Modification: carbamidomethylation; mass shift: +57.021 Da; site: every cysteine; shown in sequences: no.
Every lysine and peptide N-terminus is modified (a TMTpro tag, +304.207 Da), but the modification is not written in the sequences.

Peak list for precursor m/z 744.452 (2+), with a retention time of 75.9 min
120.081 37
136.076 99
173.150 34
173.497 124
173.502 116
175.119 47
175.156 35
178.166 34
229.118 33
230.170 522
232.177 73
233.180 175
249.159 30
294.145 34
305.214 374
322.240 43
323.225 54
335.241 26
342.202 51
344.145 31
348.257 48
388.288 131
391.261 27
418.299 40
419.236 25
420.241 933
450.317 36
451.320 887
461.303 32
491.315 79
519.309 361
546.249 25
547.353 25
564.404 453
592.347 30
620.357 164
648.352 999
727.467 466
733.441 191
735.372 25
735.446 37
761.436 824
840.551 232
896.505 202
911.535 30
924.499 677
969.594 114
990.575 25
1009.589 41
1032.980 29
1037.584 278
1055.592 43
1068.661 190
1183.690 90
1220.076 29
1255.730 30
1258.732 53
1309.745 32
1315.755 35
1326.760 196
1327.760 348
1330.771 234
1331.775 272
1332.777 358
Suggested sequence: DVELYLK
Match confidence: very strong
Other possibilities: n/a
Modifications: only the fixed ones
Molecular formula: C57[13C]14H116N10[15N]4O19
Explained intensity: 68%
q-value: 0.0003
Observed mass: 1486.889 Da
Assigned peaks: 136.08: imm(Y) | 229.12: internal-VE | 305.21: intact tag | 342.20: internal-VEL | 420.24: b1 | 451.32: y1 | 491.32: a2 | 519.31: b2 | 564.40: y2 | 620.36: a3 | 648.35: b3 | 727.47: y3 | 733.44: a4 | 735.45: precursor-H2O++ | 761.44: b4 | 840.55: y4 | 896.51: a5 | 924.50: b5 | 969.59: y5 | 1009.59: a6 | 1037.58: b6 | 1068.66: y6

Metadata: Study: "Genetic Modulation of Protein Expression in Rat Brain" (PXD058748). The biological source of the sample is Rattus norvegicus. Sample conditions: material: whole brain. The peptides result from digestion with trypsin. The instrument was Orbitrap Fusion, and the fragmentation method was HCD.